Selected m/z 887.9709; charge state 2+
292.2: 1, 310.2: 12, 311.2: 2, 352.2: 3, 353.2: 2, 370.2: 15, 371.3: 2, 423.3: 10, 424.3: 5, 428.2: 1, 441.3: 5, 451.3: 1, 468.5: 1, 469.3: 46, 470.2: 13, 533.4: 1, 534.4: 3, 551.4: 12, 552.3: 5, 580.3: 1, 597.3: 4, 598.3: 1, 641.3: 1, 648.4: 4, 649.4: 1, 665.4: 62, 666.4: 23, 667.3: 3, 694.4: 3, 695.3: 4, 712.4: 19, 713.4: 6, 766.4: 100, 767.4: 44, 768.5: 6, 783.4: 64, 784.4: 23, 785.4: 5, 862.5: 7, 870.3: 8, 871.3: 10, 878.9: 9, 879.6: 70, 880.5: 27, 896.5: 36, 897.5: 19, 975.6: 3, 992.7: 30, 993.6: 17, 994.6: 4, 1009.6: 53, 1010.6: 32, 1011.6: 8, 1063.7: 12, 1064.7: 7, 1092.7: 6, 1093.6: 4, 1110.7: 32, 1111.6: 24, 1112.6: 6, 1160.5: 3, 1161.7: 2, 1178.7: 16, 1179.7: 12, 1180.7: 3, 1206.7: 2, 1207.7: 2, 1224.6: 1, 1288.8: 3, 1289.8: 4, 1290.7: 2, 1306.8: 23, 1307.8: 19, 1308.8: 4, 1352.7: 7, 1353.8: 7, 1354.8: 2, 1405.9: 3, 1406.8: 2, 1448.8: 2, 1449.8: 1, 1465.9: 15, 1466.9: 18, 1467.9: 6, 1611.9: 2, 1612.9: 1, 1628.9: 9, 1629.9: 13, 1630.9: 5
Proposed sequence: [+27.9949]-NINVQDALLTNQLYK
P(correct): 90%
Chemical formula: C78H127N21O26
Intensity explained: 89%
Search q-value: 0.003
Protein: Transcription regulatory protein SNF2 (SNF2, P22082)
Protein positions: 573-587
Protein's organism: Saccharomyces cerevisiae
Observed mass: 1773.927 Da
Peak annotations:
y2-H2O: 292.2
y2: 310.2
b3-H2O: 352.2
b3: 370.2
b3+i: 371.3
y3: 423.3
a4: 441.3
b4: 469.3
b4+i: 470.2
y4-H2O: 533.4
y4-NH3: 534.4
y4: 551.4
y4+i: 552.3
b5-NH3: 580.3
b5: 597.3
b5+i: 598.3
y5-NH3: 648.4
y5-NH3+i: 649.4
y5: 665.4
y5+i: 666.4
b6-NH3: 695.3
b6: 712.4
b6+i: 713.4
y6: 766.4
y6+i: 767.4
b7: 783.4
b7+i: 784.4
y7-NH3: 862.5
precursor-H2O²⁺: 878.9
y7: 879.6
y7+i: 880.5
b8: 896.5
b8+i: 897.5
y8-NH3: 975.6
y8: 992.7
y8+i: 993.6
b9: 1009.6
b9+i: 1010.6
y9: 1063.7
y9+i: 1064.7
b10-H2O: 1092.7
b10: 1110.7
b10+i: 1111.6
y10: 1178.7
y10+i: 1179.7
b11-H2O: 1206.7
b11-NH3: 1207.7
b11: 1224.6
y11-H2O: 1288.8
y11-NH3: 1289.8
y11-NH3+i: 1290.7
y11: 1306.8
y11+i: 1307.8
b12: 1352.7
b12+i: 1353.8
y12: 1405.9
y12+i: 1406.8
b13-NH3: 1448.8
b13-NH3+i: 1449.8
b13: 1465.9
b14-NH3: 1611.9
b14-NH3+i: 1612.9
b14: 1628.9

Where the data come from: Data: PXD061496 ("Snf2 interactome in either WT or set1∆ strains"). Sample source (organism): Saccharomyces cerevisiae. Recorded for this sample: material: Snf2-GFP affinity purification; extract: GFP nanobody pull-down, in-gel trypsin digest. The digesting enzyme was trypsin. MS used: Orbitrap Fusion. MS2 resolution: low (0.5 m/z tolerance).